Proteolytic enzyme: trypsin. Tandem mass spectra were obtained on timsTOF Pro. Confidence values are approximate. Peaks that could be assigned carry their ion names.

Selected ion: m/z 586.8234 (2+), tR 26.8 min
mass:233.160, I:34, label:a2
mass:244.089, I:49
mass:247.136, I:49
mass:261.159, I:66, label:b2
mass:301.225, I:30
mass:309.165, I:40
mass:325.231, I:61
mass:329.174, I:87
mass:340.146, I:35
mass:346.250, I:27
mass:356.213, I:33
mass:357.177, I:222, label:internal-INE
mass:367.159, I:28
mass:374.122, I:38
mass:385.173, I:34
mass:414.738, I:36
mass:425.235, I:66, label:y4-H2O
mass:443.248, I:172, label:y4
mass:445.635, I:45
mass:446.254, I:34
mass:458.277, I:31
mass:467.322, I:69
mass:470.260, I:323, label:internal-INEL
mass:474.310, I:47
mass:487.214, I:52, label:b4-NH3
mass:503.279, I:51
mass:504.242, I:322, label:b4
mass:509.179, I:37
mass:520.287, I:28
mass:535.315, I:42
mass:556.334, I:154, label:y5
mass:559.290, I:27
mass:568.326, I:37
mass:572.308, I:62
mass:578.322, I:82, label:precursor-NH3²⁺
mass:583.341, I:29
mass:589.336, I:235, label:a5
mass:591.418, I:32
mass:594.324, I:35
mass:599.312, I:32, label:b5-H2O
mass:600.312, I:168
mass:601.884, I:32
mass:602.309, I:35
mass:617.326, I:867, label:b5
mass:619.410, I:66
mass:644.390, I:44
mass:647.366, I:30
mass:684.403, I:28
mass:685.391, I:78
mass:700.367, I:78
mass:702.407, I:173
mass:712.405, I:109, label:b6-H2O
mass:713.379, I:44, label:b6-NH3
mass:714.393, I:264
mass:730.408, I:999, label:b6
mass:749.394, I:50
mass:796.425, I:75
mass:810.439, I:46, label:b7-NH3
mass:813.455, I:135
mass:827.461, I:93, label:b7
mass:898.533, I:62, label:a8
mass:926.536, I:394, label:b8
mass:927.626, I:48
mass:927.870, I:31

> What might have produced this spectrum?
FINELLPVID (0.90)